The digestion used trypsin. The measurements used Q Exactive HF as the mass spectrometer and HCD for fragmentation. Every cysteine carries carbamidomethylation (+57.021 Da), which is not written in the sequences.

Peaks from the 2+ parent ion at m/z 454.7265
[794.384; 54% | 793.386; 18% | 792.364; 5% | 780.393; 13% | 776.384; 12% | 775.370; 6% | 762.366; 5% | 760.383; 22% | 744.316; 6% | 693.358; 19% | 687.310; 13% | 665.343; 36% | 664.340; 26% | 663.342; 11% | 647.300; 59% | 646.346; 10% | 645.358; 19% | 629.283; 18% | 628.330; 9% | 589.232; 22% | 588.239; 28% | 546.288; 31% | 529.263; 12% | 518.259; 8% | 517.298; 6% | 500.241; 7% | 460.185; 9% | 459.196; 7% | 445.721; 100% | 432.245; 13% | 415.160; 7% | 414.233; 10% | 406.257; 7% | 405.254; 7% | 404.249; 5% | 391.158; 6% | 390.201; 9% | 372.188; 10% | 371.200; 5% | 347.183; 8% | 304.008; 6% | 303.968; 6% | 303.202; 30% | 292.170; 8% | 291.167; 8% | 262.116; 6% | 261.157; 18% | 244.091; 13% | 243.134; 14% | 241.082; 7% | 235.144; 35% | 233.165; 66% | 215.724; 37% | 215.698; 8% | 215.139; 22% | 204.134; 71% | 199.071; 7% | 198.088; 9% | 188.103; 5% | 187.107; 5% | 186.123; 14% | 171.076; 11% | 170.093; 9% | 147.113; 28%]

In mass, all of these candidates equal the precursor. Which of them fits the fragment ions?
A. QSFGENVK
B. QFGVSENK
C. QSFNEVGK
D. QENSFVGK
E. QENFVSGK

Answer: C
b and y ions matched in the spectrum: 5 for A, 4 for B, 8 for C, 4 for D and 4 for E.

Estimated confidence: high
Labelled peaks: 147.113 y1; 186.123 y2-18; 187.107 y2-17; 188.103 a2; 198.088 b2-18; 199.071 b2-17; 204.134 y2; 244.091 NE internal; 262.116 FN internal; 303.202 y3; 347.183 y6^2; 391.158 FNE internal; 414.233 y4-18; 432.245 y4; 445.721 p-18^2; 459.196 b4-18; 460.185 b4-17; 529.263 y5-17; 546.288 y5; 588.239 b5-18; 687.310 b6-18; 693.358 y6; 780.393 y7